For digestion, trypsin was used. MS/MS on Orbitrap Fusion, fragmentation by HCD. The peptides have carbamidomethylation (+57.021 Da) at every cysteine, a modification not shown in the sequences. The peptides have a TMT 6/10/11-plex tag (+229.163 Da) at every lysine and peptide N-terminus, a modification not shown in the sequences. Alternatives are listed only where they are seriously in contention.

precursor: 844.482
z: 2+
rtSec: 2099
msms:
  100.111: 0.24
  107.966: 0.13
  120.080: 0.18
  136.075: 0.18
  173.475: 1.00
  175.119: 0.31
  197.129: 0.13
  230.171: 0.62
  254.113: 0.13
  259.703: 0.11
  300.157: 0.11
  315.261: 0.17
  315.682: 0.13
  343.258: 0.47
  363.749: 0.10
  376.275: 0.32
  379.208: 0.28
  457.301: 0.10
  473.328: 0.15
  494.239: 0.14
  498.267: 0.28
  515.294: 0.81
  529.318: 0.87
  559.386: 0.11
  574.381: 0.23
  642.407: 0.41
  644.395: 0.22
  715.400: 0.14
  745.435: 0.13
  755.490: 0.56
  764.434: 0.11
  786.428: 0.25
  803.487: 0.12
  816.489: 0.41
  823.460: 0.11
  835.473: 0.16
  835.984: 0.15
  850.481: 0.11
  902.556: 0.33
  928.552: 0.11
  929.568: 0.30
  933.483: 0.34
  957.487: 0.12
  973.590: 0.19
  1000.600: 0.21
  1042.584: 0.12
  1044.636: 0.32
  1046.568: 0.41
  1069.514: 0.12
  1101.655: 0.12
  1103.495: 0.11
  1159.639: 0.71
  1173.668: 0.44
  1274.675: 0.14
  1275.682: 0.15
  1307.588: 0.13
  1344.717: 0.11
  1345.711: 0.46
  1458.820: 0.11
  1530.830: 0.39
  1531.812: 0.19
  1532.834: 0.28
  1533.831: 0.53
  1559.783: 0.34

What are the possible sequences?
LADILFAAEPGSVR
Posterior probability: 0.99

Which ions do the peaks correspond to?
b3+: 529.318
y5+: 515.294
y11+: 1159.639
cleaved tag: 230.171
b5+: 755.490
b1+: 343.258
y13+: 1345.711
b9+: 1173.668
b4+: 642.407
y10+: 1046.568
y9+: 933.483
b6+: 902.556
b8+: 1044.636
y1+: 175.119
y5-NH3+: 498.267
b7+: 973.590
imm. F: 120.080
a1+: 315.261
precursor-H2O++: 835.473
y12+ M+1: 1275.682
precursor-NH3++: 835.984
y12+: 1274.675
int. ADI: 300.157